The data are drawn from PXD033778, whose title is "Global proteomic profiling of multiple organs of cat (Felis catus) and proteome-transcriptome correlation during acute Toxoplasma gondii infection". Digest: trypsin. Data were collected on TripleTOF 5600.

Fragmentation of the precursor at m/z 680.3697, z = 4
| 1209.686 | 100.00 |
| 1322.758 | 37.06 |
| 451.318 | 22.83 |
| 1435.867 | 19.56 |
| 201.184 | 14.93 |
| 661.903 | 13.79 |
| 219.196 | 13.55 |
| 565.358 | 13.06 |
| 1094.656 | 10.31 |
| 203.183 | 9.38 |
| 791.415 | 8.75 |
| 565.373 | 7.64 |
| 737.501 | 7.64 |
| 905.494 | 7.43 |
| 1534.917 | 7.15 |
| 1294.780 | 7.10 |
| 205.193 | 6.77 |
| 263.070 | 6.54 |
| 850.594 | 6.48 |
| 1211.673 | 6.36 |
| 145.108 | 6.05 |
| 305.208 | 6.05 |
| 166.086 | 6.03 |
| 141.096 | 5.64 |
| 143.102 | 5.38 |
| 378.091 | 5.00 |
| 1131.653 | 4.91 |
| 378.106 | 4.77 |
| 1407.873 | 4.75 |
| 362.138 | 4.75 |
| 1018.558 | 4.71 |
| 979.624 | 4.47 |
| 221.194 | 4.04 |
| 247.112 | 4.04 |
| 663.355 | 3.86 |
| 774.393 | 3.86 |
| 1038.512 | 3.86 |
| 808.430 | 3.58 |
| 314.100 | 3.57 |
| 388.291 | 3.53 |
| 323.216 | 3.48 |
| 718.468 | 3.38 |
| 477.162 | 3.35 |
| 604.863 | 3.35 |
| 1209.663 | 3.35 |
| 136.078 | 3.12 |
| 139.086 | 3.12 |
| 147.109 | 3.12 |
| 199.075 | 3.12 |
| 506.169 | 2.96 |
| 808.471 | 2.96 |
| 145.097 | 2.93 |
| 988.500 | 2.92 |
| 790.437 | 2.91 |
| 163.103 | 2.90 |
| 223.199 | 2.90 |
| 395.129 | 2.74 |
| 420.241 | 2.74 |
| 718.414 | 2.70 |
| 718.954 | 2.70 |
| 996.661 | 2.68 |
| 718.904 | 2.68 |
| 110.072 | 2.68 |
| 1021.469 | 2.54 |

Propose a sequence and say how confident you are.
[iTRAQ8plex]-K[iTRAQ8plex]LEDDILVM[Oxidation]DDQNNK[iTRAQ8plex] - high

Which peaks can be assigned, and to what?
263.070 = internal M[Oxidation]D | 305.208 = whole tag | 362.138 = internal VM[Oxidation]D | 451.318 = y1 | 477.162 = internal VM[Oxidation]DD | 565.358 = y2 | 661.903 = b6²⁺ | 737.501 = b1 | 790.437 = y4-NH3 | 850.594 = b2 | 979.624 = b3 | 1094.656 = b4 | 1209.686 = b5 | 1294.780 = a6 | 1322.758 = b6 | 1435.867 = b7 | 1534.917 = b8

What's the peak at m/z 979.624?
m/z 979.624, ion b3, the first 3 residues (KLE), charge 1+.

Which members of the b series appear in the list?
b1, b2, b3, b4, b5, b6, b7 and b8.